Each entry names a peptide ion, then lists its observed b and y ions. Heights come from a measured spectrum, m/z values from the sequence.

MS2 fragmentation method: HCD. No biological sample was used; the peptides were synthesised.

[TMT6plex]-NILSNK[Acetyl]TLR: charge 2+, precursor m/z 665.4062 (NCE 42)
175.119(0.960) = y1+,288.203(0.170) = y2+,344.213(1.000) = b1+,389.251(0.130) = y3+,457.297(0.520) = b2+
471.285(0.190) = b6++,559.356(0.160) = y4+,570.381(0.540) = b3+,657.413(0.330) = b4+,673.399(0.100) = y5+
760.431(0.230) = y6+,771.456(0.300) = b5+,873.515(0.540) = y7+,941.562(0.150) = b6+,986.599(0.410) = y8+
1042.609(0.070) = b7+

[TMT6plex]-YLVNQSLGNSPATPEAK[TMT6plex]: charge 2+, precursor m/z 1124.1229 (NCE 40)
376.276(0.340) = y1+,393.234(0.660) = b1+,447.313(0.340) = y2+,506.318(0.660) = b2+,576.355(0.060) = y3+
605.386(0.380) = b3+,673.408(1.000) = y4+,719.429(0.330) = b4+,774.456(0.190) = y5+,847.488(0.220) = b5+
934.520(0.230) = b6+,942.546(0.320) = y7+,1029.578(0.130) = y8+,1047.604(0.100) = b7+,1104.625(0.060) = b8+
1200.642(0.100) = y10+,1218.668(0.130) = b9+,1305.700(0.060) = b10+,1313.726(0.050) = y11+,1473.790(0.040) = b12+

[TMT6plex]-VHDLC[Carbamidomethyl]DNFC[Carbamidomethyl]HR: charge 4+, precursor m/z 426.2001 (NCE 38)
156.593(0.080) = y2++,175.119(0.530) = y1+,233.652(0.510) = b2++,236.608(0.040) = y3++,291.166(1.000) = b3++
310.142(0.040) = y4++,312.178(0.410) = y2+,329.239(0.590) = b1+,347.708(0.270) = b4++,427.723(0.090) = b5++
466.298(0.230) = b2+,472.209(0.510) = y3+,485.237(0.230) = b6++,504.692(0.030) = y7++,542.258(0.040) = b7++
581.324(0.660) = b3+,619.277(0.130) = y4+,694.409(0.180) = b4+,733.320(0.080) = y5+,848.347(0.050) = y6+
969.466(0.030) = b6+,1008.377(0.040) = y7+

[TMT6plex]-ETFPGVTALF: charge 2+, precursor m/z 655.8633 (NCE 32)
166.086(0.090) = y1+,279.170(0.130) = y2+,460.260(0.060) = b2+,607.329(1.000) = b3+,704.382(0.020) = b4+
761.403(0.730) = b5+,860.472(0.410) = b6+,961.519(0.210) = b7+,1032.556(0.450) = b8+,1145.640(0.020) = b9+

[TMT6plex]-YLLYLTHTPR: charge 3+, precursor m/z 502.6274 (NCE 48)
175.119(0.220) = y1+,255.643(0.060) = y4++,272.172(0.230) = y2+,373.219(0.110) = y3+,393.234(0.880) = b1+
506.318(1.000) = b2+,510.278(0.100) = y4+,611.326(0.120) = y5+,619.402(0.540) = b3+,724.410(0.050) = y6+
782.465(0.080) = b4+

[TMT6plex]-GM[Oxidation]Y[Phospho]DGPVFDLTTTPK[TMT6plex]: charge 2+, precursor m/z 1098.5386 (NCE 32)
287.192(0.050) = b1+,376.276(0.090) = y1+,434.227(0.030) = b2+,473.328(1.000) = y2+,574.376(0.190) = y3+
675.424(0.140) = y4+,677.257(0.020) = b3+,776.472(0.110) = y5+,792.284(0.290) = b4+,849.305(0.050) = b5+
889.556(0.210) = y6+,1004.583(0.080) = y7+,1045.426(0.070) = b7+,1151.651(0.070) = y8+,1192.495(0.030) = b8+
1307.522(0.080) = b9+,1347.772(0.030) = y10+,1404.794(0.210) = y11+,1420.606(0.030) = b10+,1519.821(0.010) = y12+